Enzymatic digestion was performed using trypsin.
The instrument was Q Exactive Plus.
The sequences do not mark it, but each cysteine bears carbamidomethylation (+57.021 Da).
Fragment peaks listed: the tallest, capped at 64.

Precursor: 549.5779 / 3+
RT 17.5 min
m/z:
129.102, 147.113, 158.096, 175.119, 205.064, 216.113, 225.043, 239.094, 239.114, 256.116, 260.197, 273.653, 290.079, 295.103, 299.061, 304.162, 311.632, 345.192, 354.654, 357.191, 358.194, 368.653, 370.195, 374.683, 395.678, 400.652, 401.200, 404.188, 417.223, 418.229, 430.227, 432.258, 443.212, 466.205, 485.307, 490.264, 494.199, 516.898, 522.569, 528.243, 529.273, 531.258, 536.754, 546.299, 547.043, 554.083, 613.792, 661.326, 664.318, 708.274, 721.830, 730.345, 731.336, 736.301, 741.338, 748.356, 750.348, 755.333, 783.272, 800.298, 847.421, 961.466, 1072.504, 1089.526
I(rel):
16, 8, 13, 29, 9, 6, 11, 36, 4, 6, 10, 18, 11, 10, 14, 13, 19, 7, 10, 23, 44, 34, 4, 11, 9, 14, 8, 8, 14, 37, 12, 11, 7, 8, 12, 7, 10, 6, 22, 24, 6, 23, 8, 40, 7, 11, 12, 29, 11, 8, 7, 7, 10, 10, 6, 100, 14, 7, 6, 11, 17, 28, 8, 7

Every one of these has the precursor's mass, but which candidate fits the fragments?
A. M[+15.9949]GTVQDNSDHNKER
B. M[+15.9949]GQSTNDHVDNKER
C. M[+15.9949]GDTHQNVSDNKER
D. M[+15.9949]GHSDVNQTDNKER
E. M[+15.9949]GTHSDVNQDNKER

Candidate C.

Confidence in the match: almost certain, 99%
Labelled peaks: y1 = 175.119, b2 = 205.064, internal TH = 239.114, y4++ = 273.653, y2 = 304.162, y6++ = 374.683, b7++ = 400.652, y3 = 432.258, y11+++ = 443.212, b5-CH4SO = 494.199, parent-CH4SO+++ = 528.243, y4-NH3 = 529.273, y9-NH3++ = 536.754, y4 = 546.299, y10++ = 613.792, y5 = 661.326, y11++ = 664.318, y12++ = 721.830, y6-H2O = 730.345, y6-NH3 = 731.336, b7-CH4SO = 736.301, y13-H2O++ = 741.338, y6 = 748.356, y13++ = 750.348, b7-NH3 = 783.272, b7 = 800.298, y7 = 847.421, y8 = 961.466, y9-NH3 = 1072.504, y9 = 1089.526